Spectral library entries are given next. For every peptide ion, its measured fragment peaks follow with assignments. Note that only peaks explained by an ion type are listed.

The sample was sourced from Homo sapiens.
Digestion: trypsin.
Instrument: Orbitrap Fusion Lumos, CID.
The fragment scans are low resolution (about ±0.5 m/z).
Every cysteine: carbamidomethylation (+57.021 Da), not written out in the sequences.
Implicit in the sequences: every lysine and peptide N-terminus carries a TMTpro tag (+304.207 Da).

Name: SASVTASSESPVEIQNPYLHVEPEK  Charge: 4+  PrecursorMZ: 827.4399
```
677.45, 100 = y3
1316.02, 78 = b22++
1048.70, 43 = y15++
699.50, 39 = y15+++
339.30, 35 = y3++
1092.46, 35 = y16++
606.43, 29 = b10++
950.74, 21 = y13++
769.32, 20 = b13++
946.65, 18 = b16++
1211.51, 16 = b10
649.45, 15 = b4
678.47, 14 = y3 M+1
704.52, 14 = b12++
451.39, 13 = y1
455.05, 12 = b7++
821.42, 11 = b6
908.56, 10 = b7
806.43, 9 = y4
816.66, 8 = b14-H2O++
1251.48, 8 = b21++
889.50, 7 = b15++
1156.76, 7 = y17++
1212.66, 7 = b10 M+1
803.48, 6 = b6-H2O
521.94, 6 = y6++
403.96, 5 = y4++
886.07, 5 = y12++
1243.83, 5 = y19++
995.52, 5 = b8
```
ID confidence: 99%

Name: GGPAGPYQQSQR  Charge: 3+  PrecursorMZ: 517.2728
```
453.83, 100 = y7++
511.37, 71 = prec-H2O+++
482.43, 67 = y8++
644.43, 62 = b5
587.41, 51 = b4
581.01, 38 = b9++
452.72, 26 = b7++
390.30, 21 = y3
322.82, 18 = b5++
294.23, 17 = b4++
419.36, 16 = b2
624.46, 16 = b10++
646.25, 15 = y5
371.28, 14 = b6++
906.47, 14 = y7
688.79, 10 = b11++
645.44, 7 = b5 M+1
963.46, 6 = y8
303.28, 5 = y2
175.19, 5 = y1
904.56, 5 = b7
588.43, 5 = b4 M+1
809.48, 2 = y6
```
ID confidence: 99%

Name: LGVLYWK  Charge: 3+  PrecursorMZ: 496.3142
```
451.40, 100 = y1
518.93, 82 = b6++
425.94, 77 = b5++
319.38, 58 = y2++
850.50, 57 = b5
400.81, 56 = y3++
687.46, 56 = b4
637.43, 54 = y2
159.15, 13 = imm(W)
344.33, 12 = b4++
851.63, 10 = b5 M+1
574.32, 9 = b3
688.49, 8 = b4 M+1
452.42, 7 = y1 M+1
638.47, 6 = y2 M+1
800.42, 5 = y3
490.29, 4 = prec-H2O+++
575.22, 1 = b3 M+1
```
ID confidence: 99%

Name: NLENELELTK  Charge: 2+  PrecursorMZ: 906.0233
```
897.34, 100 = prec-H2O++
665.58, 42 = y3
1146.70, 42 = b7
451.41, 35 = y1
552.41, 31 = y2
1360.80, 28 = b9
1259.69, 28 = b8
1017.58, 26 = b6
661.35, 23 = b3
794.42, 22 = y4
1150.70, 18 = y7
1279.72, 17 = y8
775.31, 13 = b4
419.40, 13 = b1
1392.81, 11 = y9
1280.54, 10 = y8 M+1
876.49, 9 = a5
532.37, 8 = b2
1342.66, 7 = b9-H2O
776.33, 6 = b4 M+1
1261.70, 6 = y8-H2O
553.30, 5 = y2 M+1
662.48, 5 = b3 M+1
989.60, 5 = a6
1118.56, 4 = a7
```
ID confidence: 99%

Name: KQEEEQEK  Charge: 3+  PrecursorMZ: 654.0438
```
648.46, 100 = prec-H2O+++
627.16, 39 = b5++
562.51, 36 = b4++
548.41, 32 = y6++
691.02, 29 = b6++
451.37, 27 = y1
755.38, 25 = b7++
580.38, 18 = y2
837.40, 12 = y4
708.33, 11 = y3
452.38, 6 = y1 M+1
709.38, 5 = y3 M+1
```
ID confidence: 99%